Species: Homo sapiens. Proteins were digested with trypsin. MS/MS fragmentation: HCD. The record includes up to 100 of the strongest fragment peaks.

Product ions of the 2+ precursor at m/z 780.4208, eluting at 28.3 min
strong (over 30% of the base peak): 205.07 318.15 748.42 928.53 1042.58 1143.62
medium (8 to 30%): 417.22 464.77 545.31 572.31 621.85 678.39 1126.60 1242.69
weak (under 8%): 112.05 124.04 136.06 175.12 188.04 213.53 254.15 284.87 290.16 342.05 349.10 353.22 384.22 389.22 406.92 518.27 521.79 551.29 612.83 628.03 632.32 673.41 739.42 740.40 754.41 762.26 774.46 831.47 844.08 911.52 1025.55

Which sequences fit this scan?
#1 GM(ox)IVTNPGTKPSSVR (near certain)

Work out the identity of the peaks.
ion	m/z
y1	175.12
b2	205.07
b3-64	254.15
a3	290.16
b3	318.15
b4-64	353.22
a4	389.22
b4	417.22
y9^2	464.77
b5	518.27
y10^2	521.79
y5	545.31
y11^2	572.31
y12^2	621.85
b6	632.32
y6	673.41
y13^2	678.39
parent-64^2	748.42
y7	774.46
y9	928.53
y10-17	1025.55
y10	1042.58
y11-17	1126.60
y11	1143.62
y12	1242.69

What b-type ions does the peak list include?
b2, b3, b4, b5 and b6.